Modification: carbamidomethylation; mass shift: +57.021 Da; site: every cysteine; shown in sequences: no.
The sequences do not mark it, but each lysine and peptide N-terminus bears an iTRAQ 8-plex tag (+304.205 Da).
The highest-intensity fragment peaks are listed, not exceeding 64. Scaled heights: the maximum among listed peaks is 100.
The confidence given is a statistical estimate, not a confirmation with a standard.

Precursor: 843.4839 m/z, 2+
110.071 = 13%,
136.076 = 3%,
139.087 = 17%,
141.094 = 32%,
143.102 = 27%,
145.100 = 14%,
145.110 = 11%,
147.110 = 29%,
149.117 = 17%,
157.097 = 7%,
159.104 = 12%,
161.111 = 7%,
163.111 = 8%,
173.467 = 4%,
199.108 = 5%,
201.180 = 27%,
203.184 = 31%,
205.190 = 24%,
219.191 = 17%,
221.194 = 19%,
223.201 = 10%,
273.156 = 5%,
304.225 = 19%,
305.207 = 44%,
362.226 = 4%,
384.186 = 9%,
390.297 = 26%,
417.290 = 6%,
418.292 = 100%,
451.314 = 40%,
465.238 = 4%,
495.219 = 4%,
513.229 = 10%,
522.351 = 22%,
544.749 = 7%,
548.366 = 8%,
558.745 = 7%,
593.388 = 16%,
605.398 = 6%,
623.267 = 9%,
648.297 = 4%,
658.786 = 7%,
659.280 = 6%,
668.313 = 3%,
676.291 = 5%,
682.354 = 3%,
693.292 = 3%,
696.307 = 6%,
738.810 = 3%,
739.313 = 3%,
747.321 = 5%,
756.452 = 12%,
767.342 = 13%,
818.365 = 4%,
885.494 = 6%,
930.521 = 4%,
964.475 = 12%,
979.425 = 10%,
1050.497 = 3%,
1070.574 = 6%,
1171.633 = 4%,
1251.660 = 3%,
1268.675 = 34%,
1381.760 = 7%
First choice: IPTGQEYAAK, probability 99%
Calculated mass: 1684.9609 Da
Precursor mass error: -4.6 ppm
Intensity explained: 35%
Bond coverage: 8 of 9
Stretches of unproven order: G4-Q5
Explained peaks:
| m/z | ion |
|---|---|
| 136.076 | imm. Y |
| 384.186 | internal-PTGQ |
| 390.297 | a(1) |
| 418.292 | b(1) |
| 451.314 | y(1) |
| 513.229 | internal-PTGQE |
| 522.351 | y(2) |
| 593.388 | y(3) |
| 676.291 | internal-PTGQEY |
| 756.452 | y(4) |
| 885.494 | y(5) |
| 930.521 | b(6) |
| 1070.574 | y(7) |
| 1171.633 | y(8) |
| 1251.660 | y(9)-NH3 |
| 1268.675 | y(9) |

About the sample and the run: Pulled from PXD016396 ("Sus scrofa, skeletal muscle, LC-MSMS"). Taxonomy: Sus scrofa domesticus. Weaned piglets were fed a control diet (1.31% lysine), a lysine-deficient diet (0.83%), or a lysine-deficient diet followed by rescue with the control level, to test whether satellite cells and the mTORC1 pathway mediate lysine-driven muscle growth. Longissimus dorsi muscle from day 28 was analysed by 8-plex iTRAQ proteomics, with the three diet groups multiplexed in each run. Enzyme used for proteolysis: trypsin. Fragmentation: HCD; instrument: Orbitrap Fusion.